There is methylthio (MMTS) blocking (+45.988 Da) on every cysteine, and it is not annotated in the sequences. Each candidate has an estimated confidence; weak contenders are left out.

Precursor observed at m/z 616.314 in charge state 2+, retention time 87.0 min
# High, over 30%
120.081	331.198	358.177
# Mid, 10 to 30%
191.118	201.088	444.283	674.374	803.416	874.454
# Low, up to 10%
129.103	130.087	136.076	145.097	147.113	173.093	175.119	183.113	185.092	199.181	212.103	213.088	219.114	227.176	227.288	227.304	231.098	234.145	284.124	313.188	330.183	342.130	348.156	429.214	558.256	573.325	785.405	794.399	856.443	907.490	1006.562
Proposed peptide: [Gln->pyro-Glu]-QVFAETELPSK - 0.99
Mods: cyclisation to pyroglutamate on the N-terminus | Elemental formula: C56H86N12O19 | Theoretical neutral mass: 1230.6132 Da | Explained intensity: 88% | Bond coverage: 8 of 10 | Order not fixed by the main ion series: Q1-F3
Peak annotations: 147.113: y_1, 234.145: y_2, 331.198: y_3, 444.283: y_4, 573.325: y_5, 674.374: y_6, 803.416: y_7, 874.454: y_8, 358.177: b_3, 429.214: b_4, 558.256: b_5, 129.103: y_1-H2O, 130.087: y_1-NH3, 313.188: y_3-H2O, 785.405: y_7-H2O, 856.443: y_8-H2O, 183.113: a_2, 330.183: a_3, 173.093: int AE-CO, 185.092: int PS, 191.118: int FA-CO, 201.088: int AE, 213.088: int ET-H2O, 219.114: int FA, 231.098: int ET, 348.156: int FAE, 120.081: F immonium

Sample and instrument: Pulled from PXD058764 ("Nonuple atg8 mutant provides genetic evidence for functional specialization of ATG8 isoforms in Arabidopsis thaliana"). Sample origin: Arabidopsis thaliana. The sample: strain: Col-0; material: seedlings, 7-day-old; extract: streptavidin pull-down of biotinylated proteins, on-bead trypsin digest. Proteolysis: trypsin. Instrument used: Orbitrap Exploris 480. Fragmentation used: HCD.